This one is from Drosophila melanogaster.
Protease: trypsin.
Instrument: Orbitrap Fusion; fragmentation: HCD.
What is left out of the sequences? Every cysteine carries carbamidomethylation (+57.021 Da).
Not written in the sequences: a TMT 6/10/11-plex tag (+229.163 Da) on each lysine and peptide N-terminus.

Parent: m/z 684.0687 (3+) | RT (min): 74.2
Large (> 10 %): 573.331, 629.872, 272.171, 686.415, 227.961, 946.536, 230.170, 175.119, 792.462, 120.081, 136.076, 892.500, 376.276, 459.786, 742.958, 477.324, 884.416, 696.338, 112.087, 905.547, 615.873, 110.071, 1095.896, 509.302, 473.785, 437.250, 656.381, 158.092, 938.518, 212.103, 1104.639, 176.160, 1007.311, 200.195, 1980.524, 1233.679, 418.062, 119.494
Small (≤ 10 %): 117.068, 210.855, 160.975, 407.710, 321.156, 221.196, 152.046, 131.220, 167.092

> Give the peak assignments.
573.331 b6++
629.872 b7++
686.415 b8++
230.170 cleaved tag
175.119 y1+
792.462 y6+
136.076 imm. Y
742.958 b9++
112.087 imm. R-NH3
905.547 y7+
509.302 b5++
473.785 b4++
437.250 y3+
158.092 y1-NH3+
1104.639 y9+
1233.679 y10+
321.156 y2-NH3+

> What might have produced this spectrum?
{"TKEEAQLLLEVYR": "high, 99%"}